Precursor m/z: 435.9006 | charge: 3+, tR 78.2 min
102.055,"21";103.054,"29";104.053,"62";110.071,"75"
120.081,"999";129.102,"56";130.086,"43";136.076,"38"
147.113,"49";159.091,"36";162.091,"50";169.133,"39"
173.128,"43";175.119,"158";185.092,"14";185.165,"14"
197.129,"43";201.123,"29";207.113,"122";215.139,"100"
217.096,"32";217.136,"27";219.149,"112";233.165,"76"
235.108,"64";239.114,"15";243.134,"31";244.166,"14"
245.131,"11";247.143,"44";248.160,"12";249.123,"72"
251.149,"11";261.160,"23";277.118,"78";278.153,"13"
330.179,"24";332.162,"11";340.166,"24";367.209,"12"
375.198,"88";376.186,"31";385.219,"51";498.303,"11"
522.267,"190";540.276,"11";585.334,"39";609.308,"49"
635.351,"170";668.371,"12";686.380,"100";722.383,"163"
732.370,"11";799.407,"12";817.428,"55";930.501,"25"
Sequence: VFELMTSLHTK (99%)
Modifications: none
Calculated monoisotopic mass: 1304.6799 Da
Precursor mass error: +0.1 ppm
Matched intensity: 60%
From protein: Proteasome activator complex subunit 1 (PSME1, Q06323)
Measured neutral mass: 1304.680 Da
Peak annotations:
102.055  immonium E
104.053  immonium M
110.071  immonium H
120.081  immonium F
129.102  y_1-H2O
130.086  y_1-NH3
147.113  y_1
173.128  internal-SL-CO
201.123  internal-SL
215.139  internal-EL-CO
217.136  internal-LM-CO
219.149  a_2
239.114  internal-HT
243.134  internal-EL
245.131  internal-LM
247.143  b_2
248.160  y_2
249.123  internal-FE-CO
251.149  internal-LH
277.118  internal-FE
367.209  y_3-H2O
376.186  b_3
385.219  y_3
498.303  y_4
585.334  y_5
668.371  y_6-H2O
686.380  y_6
799.407  y_7-H2O
817.428  y_7
930.501  y_8

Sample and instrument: Sample from Homo sapiens. Sample details: material: tumor tissue; clinical group: papillary craniopharyngioma. The proteins underwent trypsin digestion. Fragmentation was carried out by HCD, with Q Exactive Plus as the instrument.